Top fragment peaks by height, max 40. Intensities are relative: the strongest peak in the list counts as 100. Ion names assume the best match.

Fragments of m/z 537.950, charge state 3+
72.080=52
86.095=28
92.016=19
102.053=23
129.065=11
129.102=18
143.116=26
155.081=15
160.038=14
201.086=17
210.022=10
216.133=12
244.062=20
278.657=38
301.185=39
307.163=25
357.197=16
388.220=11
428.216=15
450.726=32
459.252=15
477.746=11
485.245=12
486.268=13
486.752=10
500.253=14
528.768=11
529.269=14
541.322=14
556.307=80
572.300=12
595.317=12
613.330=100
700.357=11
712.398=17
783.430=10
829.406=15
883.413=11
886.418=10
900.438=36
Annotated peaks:
72.080  immonium V
86.095  immonium L/I
129.065  internal GA
129.102  y1-H2O
155.081  internal GP
201.086  internal AE
216.133  b2
278.657  y6++
301.185  y3
307.163  y7++
388.220  y4
450.726  b9++
459.252  y5
500.253  b10++
528.768  b11++
529.269  b11++ isotope
556.307  y6
572.300  b5
595.317  y7-H2O
613.330  y7
700.357  b7
712.398  y8
783.430  y9
829.406  b8
883.413  b9-NH3
900.438  b9
Leading candidate: SKNELGAEAVGPASPGK [very strong, 99%]
PTMs: none; Share of listed intensity explained: 75%; Backbone bonds with an ion: 10 of 16; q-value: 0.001

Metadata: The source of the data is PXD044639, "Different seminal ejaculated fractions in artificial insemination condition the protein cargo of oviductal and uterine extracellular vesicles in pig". Species: Sus scrofa domesticus. The sample: strain: Large White x Landrace crossbred sows; time: day 6 after onset of estrus or insemination; method: Agilent 6550 Q-TOF, reversed-phase C18, positive ESI, auto MS/MS. enzyme=trypsin. Peptide fragmentation: CID.